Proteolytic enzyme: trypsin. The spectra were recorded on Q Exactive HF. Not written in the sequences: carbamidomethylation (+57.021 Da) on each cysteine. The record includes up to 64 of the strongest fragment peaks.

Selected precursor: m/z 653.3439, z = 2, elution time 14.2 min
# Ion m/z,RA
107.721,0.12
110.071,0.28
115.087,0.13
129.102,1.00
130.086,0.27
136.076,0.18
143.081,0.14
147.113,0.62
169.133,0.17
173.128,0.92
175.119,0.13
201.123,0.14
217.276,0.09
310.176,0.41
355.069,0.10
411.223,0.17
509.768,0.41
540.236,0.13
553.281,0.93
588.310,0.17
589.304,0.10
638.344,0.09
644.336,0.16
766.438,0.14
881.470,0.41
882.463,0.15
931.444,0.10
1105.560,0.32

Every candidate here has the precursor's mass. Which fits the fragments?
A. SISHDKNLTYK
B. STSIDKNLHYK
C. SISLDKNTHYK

SISHDKNLTYK (A). The matched b and y ions number 11 for A, 2 for B and 6 for C.

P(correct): 99%
Peak assignments:
110.071  H immonium
129.102  y1-H2O+
130.086  y1-NH3+
136.076  Y immonium
147.113  y1+
173.128  a2+
201.123  b2+
310.176  y2+
411.223  y3+
509.768  y8++
540.236  b5+
553.281  y9++
638.344  y5+
644.336  prec-H2O++
766.438  y6+
881.470  y7+
1105.560  y9+